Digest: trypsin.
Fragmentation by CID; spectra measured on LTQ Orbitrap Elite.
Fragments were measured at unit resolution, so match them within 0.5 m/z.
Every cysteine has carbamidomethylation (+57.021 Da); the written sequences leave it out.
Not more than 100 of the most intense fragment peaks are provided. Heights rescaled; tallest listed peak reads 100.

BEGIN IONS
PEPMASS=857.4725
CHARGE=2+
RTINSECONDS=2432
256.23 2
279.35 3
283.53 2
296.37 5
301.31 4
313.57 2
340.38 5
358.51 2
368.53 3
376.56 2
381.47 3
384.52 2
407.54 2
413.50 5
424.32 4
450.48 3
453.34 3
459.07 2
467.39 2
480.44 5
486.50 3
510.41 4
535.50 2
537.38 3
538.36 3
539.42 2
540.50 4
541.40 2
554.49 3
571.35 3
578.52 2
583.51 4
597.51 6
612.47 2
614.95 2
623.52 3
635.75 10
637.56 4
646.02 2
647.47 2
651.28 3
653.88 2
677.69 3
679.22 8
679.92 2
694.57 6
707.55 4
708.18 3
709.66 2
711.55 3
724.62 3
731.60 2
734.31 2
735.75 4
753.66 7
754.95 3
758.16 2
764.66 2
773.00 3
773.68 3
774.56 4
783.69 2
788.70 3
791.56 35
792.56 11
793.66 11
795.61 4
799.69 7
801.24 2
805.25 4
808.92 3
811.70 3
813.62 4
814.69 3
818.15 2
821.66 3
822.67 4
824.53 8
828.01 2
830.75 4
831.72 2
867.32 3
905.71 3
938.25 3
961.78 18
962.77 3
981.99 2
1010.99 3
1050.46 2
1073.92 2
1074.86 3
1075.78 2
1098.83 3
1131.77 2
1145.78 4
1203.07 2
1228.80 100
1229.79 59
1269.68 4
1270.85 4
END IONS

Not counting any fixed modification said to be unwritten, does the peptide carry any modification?
The answer is no.

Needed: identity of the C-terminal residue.
Arginine, symbol R.

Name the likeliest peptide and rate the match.
1) AGATGKPGLLGPPGPPGGGR 0.99

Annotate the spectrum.
b4 = 301.31, b5-18 = 340.38, b6 = 486.50, y6 = 540.50, b7 = 583.51, y7 = 597.51, b8-17 = 623.52, y8 = 694.57, b9 = 753.66, y9-17 = 774.56, y9 = 791.56, y9 isotope = 792.56, b11-18 = 905.71, y11 = 961.78, y11 isotope = 962.77, y12 = 1074.86, y12 isotope = 1075.78, y13 = 1131.77, y14 = 1228.80, y14 isotope = 1229.79